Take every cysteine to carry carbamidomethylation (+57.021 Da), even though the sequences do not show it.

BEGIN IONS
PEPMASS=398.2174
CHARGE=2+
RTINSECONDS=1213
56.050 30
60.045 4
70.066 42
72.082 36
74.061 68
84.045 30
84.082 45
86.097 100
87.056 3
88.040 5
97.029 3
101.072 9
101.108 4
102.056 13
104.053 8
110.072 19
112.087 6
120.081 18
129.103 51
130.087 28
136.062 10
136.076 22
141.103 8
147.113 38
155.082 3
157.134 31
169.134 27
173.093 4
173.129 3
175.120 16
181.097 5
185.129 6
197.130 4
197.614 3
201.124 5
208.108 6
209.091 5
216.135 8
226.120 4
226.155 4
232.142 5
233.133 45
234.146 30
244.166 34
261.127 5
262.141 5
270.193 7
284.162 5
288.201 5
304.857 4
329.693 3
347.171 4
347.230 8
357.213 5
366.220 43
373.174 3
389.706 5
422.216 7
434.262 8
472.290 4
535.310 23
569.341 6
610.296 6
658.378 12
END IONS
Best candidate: M[Oxidation]ITSLSK (confident)
Mass error: -0.7 ppm | Backbone bonds with an ion: 5 of 6 | From protein: DNA replication licensing factor MCM2 (MCM2, P49736) | Protein's organism: Homo sapiens | Measured neutral mass: 794.420 Da
Marked peaks:
| m/z | ion |
|---|---|
| 147.113 | y1 +K |
| 234.146 | y2 +S |
| 347.230 | y3 +L |
| 434.262 | y4 +S |
| 535.310 | y5 +T |
| 261.127 | b2 +M[Oxidation]I |
| 129.103 | y1-H2O |
| 130.087 | y1-NH3 |
| 216.135 | y2-H2O |
| 197.130 | b2-CH4SO |
| 233.133 | a2 |
| 366.220 | parent-CH4SO 2+ |
| 389.706 | parent-NH3 2+ |
| 60.045 | immonium S |
| 74.061 | immonium T |
| 84.082 | immonium K-NH3 |
| 86.097 | immonium L/I |
| 101.108 | immonium K |
| 104.053 | immonium M |

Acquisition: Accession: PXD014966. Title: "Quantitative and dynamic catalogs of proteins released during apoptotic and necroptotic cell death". The sample was obtained from Homo sapiens. Proteins were digested with trypsin. Fragmented by HCD.